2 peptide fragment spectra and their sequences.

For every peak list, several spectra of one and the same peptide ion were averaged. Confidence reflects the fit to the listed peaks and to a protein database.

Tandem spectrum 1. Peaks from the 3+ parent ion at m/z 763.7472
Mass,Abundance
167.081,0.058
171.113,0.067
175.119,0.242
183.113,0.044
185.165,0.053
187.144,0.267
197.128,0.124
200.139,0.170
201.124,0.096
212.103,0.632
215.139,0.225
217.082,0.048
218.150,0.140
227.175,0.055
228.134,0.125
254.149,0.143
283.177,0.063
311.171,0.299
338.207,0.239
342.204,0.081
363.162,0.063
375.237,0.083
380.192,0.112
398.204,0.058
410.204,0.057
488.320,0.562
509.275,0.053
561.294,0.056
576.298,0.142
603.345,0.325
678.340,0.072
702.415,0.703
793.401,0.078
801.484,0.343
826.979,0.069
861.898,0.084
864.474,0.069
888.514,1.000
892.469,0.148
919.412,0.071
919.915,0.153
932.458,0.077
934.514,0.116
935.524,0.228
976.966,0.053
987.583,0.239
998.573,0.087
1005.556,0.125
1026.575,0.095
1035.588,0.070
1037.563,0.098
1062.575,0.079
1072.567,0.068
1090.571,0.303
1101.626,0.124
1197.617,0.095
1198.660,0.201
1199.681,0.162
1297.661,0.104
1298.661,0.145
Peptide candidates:
- LTGM[Oxidation]AFRVPTPN[Deamidated]VSVVDLTVR (very strong)
Taxon: Escherichia coli | Order not fixed by the main ion series: L1-T2, G3-R7, P9-T10, P11-N12, T19-V20
Peak labels:
175.119  y1
183.113  int(TV-18)
187.144  a2
197.128  b2-18
201.124  int(TV)
215.139  b2
254.149  b3-18
375.237  y3
488.320  y4
603.345  y5
702.415  y6
793.401  b7
801.484  y7
864.474  a8
888.514  y8
892.469  b8
987.583  y9
1026.575  b10-64
1062.575  a10
1072.567  b10-18
1090.571  b10

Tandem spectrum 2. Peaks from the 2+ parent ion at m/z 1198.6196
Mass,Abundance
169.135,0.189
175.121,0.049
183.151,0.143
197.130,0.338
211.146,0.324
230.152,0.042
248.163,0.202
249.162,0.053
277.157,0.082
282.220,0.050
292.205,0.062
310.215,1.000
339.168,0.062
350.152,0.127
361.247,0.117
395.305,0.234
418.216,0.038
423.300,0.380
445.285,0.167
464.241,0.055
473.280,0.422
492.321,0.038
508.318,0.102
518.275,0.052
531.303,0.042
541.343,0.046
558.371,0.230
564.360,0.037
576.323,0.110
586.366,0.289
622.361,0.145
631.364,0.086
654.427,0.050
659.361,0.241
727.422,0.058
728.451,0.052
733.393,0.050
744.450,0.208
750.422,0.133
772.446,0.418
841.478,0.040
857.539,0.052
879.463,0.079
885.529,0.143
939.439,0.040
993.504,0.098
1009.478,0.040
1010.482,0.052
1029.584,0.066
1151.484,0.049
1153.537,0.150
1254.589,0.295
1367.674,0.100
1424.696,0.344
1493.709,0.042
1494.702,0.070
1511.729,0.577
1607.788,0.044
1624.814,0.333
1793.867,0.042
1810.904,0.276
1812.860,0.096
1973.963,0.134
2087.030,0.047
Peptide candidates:
- LPVLYWLSGLTC[Carbamidomethyl]NEQNFITK (very strong)
Taxon: Escherichia coli | Order not fixed by the main ion series: L1-P2, T19-K20
Peak labels:
169.135  int(PV-28)
183.151  a2
197.130  int(PV)
211.146  b2
230.152  y2-18
248.163  y2
249.162  int(LY-28)
277.157  int(LY)
282.220  a3
292.205  b3-18
310.215  b3
350.152  int(YW)
361.247  y3
395.305  a4
423.300  b4
473.280  int(PVLY)
508.318  y4
558.371  a5
576.323  int(LYWL)
586.366  b5
622.361  y5
659.361  int(PVLYW)
733.393  y6-17
744.450  a6
750.422  y6
772.446  b6
857.539  a7
879.463  y7
885.529  b7
993.504  y8
1029.584  b9
1153.537  y9
1254.589  y10
1367.674  y11
1424.696  y12
1493.709  y13-18
1494.702  y13-17
1511.729  y13
1607.788  y14-17
1624.814  y14
1793.867  y15-17
1810.904  y15
1973.963  y16
2087.030  y17

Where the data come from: Sample species: Escherichia coli. The method of fragmentation was HCD.